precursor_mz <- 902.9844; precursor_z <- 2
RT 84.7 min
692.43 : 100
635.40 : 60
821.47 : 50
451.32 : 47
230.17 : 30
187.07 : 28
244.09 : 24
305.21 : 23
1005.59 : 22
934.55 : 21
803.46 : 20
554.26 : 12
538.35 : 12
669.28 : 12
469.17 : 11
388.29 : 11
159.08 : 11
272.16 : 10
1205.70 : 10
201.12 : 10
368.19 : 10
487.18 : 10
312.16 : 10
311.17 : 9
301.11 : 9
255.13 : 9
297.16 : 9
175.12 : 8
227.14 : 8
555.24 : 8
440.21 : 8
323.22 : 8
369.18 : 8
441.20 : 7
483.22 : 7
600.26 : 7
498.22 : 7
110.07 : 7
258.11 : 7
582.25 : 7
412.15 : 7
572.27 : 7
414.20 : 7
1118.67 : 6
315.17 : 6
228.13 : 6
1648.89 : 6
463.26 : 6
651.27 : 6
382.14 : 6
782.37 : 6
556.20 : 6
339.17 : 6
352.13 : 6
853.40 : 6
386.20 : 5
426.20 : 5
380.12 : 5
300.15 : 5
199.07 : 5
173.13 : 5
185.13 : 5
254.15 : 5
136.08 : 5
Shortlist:
1. DAGEGGLSLAIEGPSK[+304.2071] 0.99
Mods: a TMTpro tag on K16
Precursor error: +0.2 ppm
Organism: Mus musculus
Observed mass: 1803.954 Da
Order not fixed by the main ion series: D1-A2, E4-G6
Assigned peaks:
692.43 : 100 y4
635.40 : 60 y3
821.47 : 50 y5
451.32 : 47 y1
230.17 : 30 unassigned
187.07 : 28 b2
244.09 : 24 b3
305.21 : 23 intact tag
1005.59 : 22 y7
934.55 : 21 y6
803.46 : 20 y5-H2O
554.26 : 12 unassigned
538.35 : 12 y2
669.28 : 12 b8-H2O
469.17 : 11 b6-H2O
388.29 : 11 unassigned
159.08 : 11 a2
272.16 : 10 int(SLA)
1205.70 : 10 y9
201.12 : 10 int(LS)
368.19 : 10 unassigned
487.18 : 10 b6
312.16 : 10 unassigned
311.17 : 9 unassigned
301.11 : 9 int(GEGG)
255.13 : 9 unassigned
297.16 : 9 unassigned
175.12 : 8 unassigned
227.14 : 8 unassigned
555.24 : 8 unassigned
440.21 : 8 unassigned
323.22 : 8 unassigned
369.18 : 8 unassigned
441.20 : 7 unassigned
483.22 : 7 unassigned
600.26 : 7 b7
498.22 : 7 unassigned
110.07 : 7 unassigned
258.11 : 7 int(AGE)
582.25 : 7 b7-H2O
412.15 : 7 b5-H2O
572.27 : 7 a7
414.20 : 7 unassigned
1118.67 : 6 y8
315.17 : 6 int(GGLS)
228.13 : 6 int(GGL)
1648.89 : 6 unassigned
463.26 : 6 unassigned
651.27 : 6 unassigned
382.14 : 6 unassigned
782.37 : 6 b9-H2O
556.20 : 6 unassigned
339.17 : 6 unassigned
352.13 : 6 unassigned
853.40 : 6 b10-H2O
386.20 : 5 unassigned
426.20 : 5 unassigned
380.12 : 5 unassigned
300.15 : 5 int(IEG)
199.07 : 5 unassigned
173.13 : 5 int(LS-CO)
185.13 : 5 int(LA)
254.15 : 5 unassigned
136.08 : 5 unassigned

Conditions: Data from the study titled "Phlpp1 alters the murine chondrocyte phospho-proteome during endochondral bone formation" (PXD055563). The sample material stems from Mus musculus. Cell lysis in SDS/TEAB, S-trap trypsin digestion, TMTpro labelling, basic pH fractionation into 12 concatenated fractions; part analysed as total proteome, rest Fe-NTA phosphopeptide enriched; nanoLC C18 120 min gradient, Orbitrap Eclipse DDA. Recorded for this sample: material: chondrocytes; extract: total protein (unenriched); fraction: 05. The protease used was trypsin.